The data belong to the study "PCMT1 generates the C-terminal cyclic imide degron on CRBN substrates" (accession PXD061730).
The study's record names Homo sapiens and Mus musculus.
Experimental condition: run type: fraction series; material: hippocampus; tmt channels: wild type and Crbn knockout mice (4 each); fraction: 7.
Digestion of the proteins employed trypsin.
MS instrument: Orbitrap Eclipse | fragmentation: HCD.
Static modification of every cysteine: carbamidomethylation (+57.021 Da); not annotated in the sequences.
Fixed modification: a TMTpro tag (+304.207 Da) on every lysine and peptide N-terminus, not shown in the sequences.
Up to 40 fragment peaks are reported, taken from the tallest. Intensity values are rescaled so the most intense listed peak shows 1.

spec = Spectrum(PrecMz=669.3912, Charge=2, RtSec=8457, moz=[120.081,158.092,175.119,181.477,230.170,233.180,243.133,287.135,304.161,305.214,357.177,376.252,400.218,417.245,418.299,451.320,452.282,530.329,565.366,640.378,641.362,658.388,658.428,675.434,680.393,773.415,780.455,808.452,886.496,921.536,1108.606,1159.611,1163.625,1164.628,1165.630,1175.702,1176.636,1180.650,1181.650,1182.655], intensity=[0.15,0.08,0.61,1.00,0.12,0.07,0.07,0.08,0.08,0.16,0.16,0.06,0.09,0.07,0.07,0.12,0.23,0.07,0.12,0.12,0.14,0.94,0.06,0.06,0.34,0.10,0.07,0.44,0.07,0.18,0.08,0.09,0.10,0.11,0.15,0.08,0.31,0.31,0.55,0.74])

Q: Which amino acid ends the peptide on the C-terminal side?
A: R, that is, arginine.

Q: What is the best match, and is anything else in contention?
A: FLN(deam)QLLER, 99%

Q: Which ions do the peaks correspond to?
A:
| m/z | ion |
|---|---|
| 658.388 | y5 |
| 175.119 | y1 |
| 808.452 | b4 |
| 680.393 | b3 |
| 452.282 | b1 |
| 921.536 | b5 |
| 357.177 | int. LN(deam)Q |
| 305.214 | whole tag |
| 120.081 | F immonium |
| 641.362 | y5-NH3 |
| 565.366 | b2 |
| 640.378 | y5-H2O |
| 773.415 | y6 |
| 400.218 | y3-NH3 |
| 287.135 | y2-NH3 |
| 304.161 | y2 |
| 158.092 | y1-NH3 |
| 530.329 | y4 |
| 886.496 | y7 |
| 417.245 | y3 |
| 243.133 | int. LE |
| 780.455 | a4 |

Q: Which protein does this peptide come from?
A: Rho guanine nucleotide exchange factor 2 (Arhgef2, Q60875, Mus musculus), residues 294 to 301.